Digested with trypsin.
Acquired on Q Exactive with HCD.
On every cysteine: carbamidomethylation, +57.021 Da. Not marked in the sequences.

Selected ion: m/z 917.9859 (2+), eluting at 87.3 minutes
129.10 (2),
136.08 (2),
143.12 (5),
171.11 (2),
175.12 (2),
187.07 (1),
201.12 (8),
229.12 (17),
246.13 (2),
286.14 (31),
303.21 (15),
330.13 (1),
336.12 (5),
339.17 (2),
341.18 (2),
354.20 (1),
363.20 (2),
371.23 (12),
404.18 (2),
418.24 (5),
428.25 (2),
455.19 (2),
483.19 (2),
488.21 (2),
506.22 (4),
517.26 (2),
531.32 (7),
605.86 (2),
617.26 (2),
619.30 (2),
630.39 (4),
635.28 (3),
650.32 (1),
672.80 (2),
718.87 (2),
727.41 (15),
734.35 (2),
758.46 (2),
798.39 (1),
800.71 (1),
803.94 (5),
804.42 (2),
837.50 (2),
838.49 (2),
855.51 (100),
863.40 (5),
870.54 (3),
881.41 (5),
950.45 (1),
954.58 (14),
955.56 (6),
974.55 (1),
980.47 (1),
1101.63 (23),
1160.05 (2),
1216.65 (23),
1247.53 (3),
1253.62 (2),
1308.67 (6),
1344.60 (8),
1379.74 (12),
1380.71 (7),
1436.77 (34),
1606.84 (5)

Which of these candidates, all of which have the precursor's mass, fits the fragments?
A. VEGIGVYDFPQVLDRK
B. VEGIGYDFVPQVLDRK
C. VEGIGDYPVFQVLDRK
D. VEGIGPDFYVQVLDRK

(B)
In terms of matched b and y ions, the counts are 14 for A, 20 for B, 14 for C and 12 for D.

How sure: 0.99
What each peak is: {"y1-H2O": 129.10, "imm. Y": 136.08, "int(GI-CO)": 143.12, "int(GI)": 171.11, "int(EG)": 187.07, "a2": 201.12, "b2": 229.12, "b3": 286.14, "y2": 303.21, "int(GYD)": 336.12, "y3": 418.24, "int(GYDF)": 483.19, "y4": 531.32, "b6": 619.30, "y5": 630.39, "y12²⁺": 718.87, "b7": 734.35, "y6": 758.46, "y14²⁺": 803.94, "y7-H2O": 837.50, "y7-NH3": 838.49, "y7": 855.51, "b8-H2O": 863.40, "b8": 881.41, "y8": 954.58, "b9": 980.47, "y9": 1101.63, "y10": 1216.65, "y11": 1379.74, "y12": 1436.77, "y14": 1606.84}